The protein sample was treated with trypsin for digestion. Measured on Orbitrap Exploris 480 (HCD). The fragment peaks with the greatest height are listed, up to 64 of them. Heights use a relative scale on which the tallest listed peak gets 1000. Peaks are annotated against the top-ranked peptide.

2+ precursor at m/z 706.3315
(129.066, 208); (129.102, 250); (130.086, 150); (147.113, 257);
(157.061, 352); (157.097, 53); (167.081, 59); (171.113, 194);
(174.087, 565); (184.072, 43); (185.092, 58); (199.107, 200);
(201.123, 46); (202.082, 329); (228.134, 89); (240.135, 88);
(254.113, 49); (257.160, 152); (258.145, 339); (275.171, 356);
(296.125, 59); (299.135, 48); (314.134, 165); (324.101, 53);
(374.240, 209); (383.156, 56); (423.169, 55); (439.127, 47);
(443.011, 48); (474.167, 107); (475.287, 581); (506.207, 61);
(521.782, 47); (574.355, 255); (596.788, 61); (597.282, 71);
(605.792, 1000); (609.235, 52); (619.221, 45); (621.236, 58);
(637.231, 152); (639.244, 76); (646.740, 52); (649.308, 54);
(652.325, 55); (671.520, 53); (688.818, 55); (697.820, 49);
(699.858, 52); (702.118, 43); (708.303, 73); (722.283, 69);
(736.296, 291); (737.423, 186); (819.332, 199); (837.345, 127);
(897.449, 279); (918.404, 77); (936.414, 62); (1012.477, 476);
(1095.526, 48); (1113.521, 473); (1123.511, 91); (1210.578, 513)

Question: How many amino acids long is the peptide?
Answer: The peptide has 12 residues.

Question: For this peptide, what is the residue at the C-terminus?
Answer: Lysine, symbol K.

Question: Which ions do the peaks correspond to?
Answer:
y1-H2O	129.102
y1-NH3	130.086
y1	147.113
int(SP-CO)	157.097
int(SP-H2O)	167.081
int(PT-CO)	171.113
a2	174.087
b2-H2O	184.072
int(SP)	185.092
int(PT)	199.107
int(VT)	201.123
b2	202.082
int(VQ)	228.134
y2-H2O	257.160
y2-NH3	258.145
y2	275.171
int(PTD-H2O)	296.125
b3	299.135
int(PTD)	314.134
int(C[+57.0215]Y)	324.101
y3	374.240
b4-NH3	383.156
int(C[+57.0215]YV)	423.169
int(DC[+57.0215]Y)	439.127
int(PTDC[+57.0215])	474.167
y4	475.287
y5	574.355
y10-H2O++	596.788
y10-NH3++	597.282
y10++	605.792
int(PTDC[+57.0215]Y)	637.231
y11++	649.308
prec-NH3++	697.820
int(PTDC[+57.0215]YV)	736.296
y6	737.423
y7	897.449
y8	1012.477
y9	1113.521
y10	1210.578

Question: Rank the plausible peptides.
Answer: NSPTDC[+57.0215]YVTVQK [high]